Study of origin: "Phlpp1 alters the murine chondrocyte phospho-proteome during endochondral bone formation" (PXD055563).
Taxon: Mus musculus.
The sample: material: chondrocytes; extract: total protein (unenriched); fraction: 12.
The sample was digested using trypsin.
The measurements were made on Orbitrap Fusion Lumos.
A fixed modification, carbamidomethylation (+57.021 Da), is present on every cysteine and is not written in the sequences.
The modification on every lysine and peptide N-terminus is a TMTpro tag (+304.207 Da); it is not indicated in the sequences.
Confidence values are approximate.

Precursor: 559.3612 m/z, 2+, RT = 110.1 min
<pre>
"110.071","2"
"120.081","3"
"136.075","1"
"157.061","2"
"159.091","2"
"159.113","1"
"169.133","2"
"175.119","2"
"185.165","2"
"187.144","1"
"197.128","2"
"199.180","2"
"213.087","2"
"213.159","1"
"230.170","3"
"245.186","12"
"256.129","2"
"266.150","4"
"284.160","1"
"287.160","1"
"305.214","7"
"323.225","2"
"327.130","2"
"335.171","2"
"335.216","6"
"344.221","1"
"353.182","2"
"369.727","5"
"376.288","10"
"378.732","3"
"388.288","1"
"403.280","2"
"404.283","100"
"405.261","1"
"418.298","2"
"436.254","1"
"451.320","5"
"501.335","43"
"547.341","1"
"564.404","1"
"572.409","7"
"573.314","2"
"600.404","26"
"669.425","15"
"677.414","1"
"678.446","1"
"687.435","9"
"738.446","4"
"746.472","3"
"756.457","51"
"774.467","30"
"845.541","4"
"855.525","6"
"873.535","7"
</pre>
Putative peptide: VPVSSVLI
How sure: 0.95
Modifications: only the fixed ones
Theoretical neutral mass: 1116.7079 Da
Precursor error: -0.0 ppm
Matched intensity: 83%
Cleavages seen: 6 of 7
Source protein: Protein spinster homolog 1 (Spns1, Q8R0G7)
Location: 521-528
Order not shown by the fragments: none
What each peak is: 245.186: y2, 404.283: b1, 501.335: b2, 600.404: b3, 687.435: b4, 774.467: b5, 873.535: b6, 669.425: b4-H2O, 756.457: b5-H2O, 855.525: b6-H2O, 376.288: a1, 572.409: a3, 746.472: a5, 845.541: a6, 169.133: internal PV-CO, 185.165: internal VL-CO, 197.128: internal PV, 213.159: internal VL, 266.150: internal PVS-H2O, 284.160: internal PVS, 305.214: cleaved tag